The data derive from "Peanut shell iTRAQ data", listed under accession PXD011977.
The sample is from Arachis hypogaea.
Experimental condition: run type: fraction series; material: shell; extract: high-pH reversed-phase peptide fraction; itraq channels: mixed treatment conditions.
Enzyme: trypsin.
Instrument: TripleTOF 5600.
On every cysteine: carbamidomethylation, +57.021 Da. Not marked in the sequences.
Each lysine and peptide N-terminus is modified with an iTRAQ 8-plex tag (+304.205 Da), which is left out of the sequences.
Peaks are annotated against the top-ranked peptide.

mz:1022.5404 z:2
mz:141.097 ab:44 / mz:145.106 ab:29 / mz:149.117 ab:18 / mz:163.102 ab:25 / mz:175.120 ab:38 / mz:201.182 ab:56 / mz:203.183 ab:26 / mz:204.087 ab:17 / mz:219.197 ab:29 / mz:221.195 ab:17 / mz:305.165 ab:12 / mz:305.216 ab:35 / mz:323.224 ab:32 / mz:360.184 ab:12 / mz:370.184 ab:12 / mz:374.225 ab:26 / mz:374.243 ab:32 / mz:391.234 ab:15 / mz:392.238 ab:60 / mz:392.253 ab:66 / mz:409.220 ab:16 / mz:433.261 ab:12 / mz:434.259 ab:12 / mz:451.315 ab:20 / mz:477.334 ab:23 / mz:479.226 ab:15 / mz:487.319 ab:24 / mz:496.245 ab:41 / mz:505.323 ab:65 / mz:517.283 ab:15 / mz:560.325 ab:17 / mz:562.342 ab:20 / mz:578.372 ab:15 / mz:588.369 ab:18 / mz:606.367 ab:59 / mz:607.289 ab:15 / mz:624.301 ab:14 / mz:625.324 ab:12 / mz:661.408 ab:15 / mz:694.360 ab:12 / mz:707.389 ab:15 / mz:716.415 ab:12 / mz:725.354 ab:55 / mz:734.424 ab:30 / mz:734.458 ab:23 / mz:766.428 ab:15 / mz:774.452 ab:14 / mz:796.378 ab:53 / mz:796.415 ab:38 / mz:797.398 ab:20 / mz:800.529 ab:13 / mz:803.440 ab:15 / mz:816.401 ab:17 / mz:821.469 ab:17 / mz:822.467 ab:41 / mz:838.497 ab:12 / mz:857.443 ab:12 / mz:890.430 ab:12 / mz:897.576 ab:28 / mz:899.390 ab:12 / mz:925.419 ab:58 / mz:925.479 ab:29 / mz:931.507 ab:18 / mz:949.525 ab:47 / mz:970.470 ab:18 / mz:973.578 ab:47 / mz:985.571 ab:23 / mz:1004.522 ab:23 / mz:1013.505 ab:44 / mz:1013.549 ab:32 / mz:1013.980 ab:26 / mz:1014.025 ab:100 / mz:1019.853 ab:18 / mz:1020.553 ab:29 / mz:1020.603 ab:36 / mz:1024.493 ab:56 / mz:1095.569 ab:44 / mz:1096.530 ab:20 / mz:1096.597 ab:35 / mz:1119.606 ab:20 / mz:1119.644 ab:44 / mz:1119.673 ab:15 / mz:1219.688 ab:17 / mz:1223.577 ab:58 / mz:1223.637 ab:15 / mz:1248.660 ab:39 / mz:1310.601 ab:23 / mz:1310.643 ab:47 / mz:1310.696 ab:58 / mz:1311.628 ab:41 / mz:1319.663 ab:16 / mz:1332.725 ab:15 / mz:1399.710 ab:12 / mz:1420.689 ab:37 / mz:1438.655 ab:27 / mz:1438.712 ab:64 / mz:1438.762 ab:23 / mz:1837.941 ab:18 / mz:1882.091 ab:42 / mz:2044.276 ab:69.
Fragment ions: 175.120 -> y1; 409.220 -> y3; 496.245 -> y4; 624.301 -> y5; 725.354 -> y6; 796.378 -> y7; 925.419 -> y8; 1024.493 -> y9; 1223.577 -> y11; 1310.643 -> y12; 1438.712 -> y13; 392.238 -> b1; 505.323 -> b2; 606.367 -> b3; 734.424 -> b4; 821.469 -> b5; 949.525 -> b6; 1020.553 -> b7; 1119.644 -> b8; 1248.660 -> b9; 305.165 -> y2-NH3; 479.226 -> y4-NH3; 607.289 -> y5-NH3; 1420.689 -> y13-H2O; 487.319 -> b2-H2O; 588.369 -> b3-H2O; 716.415 -> b4-H2O; 803.440 -> b5-H2O; 931.507 -> b6-H2O; 477.334 -> a2; 578.372 -> a3; 1013.549 -> prec-H2O++; 1014.025 -> prec-NH3++
Proposed peptide: SLTQSQAVEATQSSFR [99%]
Modifications: only the fixed ones
Elemental formula: C79[13C]7H142N25[15N]O31
Calculated monoisotopic mass: 2043.0540 Da
Bonds covered: 14 of 15
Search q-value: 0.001
Peptide ends: one end was not made by the enzyme